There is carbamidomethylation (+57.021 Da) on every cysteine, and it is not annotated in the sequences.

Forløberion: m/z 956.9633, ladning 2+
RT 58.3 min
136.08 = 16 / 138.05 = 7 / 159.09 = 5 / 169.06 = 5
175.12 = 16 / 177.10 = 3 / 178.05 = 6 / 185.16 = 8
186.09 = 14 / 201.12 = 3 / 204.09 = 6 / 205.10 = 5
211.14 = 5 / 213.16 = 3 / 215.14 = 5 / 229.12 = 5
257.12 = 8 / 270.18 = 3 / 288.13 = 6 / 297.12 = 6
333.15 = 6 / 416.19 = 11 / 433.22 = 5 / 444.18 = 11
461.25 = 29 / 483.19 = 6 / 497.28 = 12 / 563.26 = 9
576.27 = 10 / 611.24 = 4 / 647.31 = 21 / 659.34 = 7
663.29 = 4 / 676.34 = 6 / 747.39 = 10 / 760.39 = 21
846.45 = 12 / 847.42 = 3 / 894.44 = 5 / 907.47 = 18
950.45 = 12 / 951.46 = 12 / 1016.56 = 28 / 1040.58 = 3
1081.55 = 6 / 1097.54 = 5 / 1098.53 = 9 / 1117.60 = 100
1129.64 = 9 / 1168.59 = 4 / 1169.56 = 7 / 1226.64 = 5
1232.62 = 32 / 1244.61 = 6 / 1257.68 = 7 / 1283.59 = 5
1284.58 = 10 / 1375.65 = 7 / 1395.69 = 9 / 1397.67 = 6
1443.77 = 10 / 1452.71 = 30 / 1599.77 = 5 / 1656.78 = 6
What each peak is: 175.12 y1 +R | 461.25 y4 +GQT | 576.27 y5 +D | 647.31 y6 +A | 760.39 y7 +L | 907.47 y8 +F | 1117.60 y10 +PL | 1232.62 y11 +D | 1395.69 y12 +Y | 1452.71 y13 +G | 1599.77 y14 +F | 1656.78 y15 +G | 186.09 b2 +GQ | 257.12 b3 +A | 169.06 b2-NH3 | 297.12 b4-NH3 | 444.18 b5-NH3 | 663.29 b7-H2O | 177.10 GF-CO internal | 205.10 GF internal | 211.14 PL internal | 333.15 AGFG internal | 483.19 FGYD internal | 136.08 imm(Y)
Hits:
- GQAGFGYDPLFLADGQTR - 99%
Modifications: none
Share of listed intensity explained: 57%
Bond coverage: 13 of 17
Protein match: dITP/XTP pyrophosphatase (FRAAL1502, Q0RQL6)
Order not fixed by the main ion series: G1-Q2, P9-L10, G15-T17

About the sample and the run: Biological source: Frankia alni. Sample details: strain: ACN14a. The protease here was trypsin. Instrument = Q Exactive HF.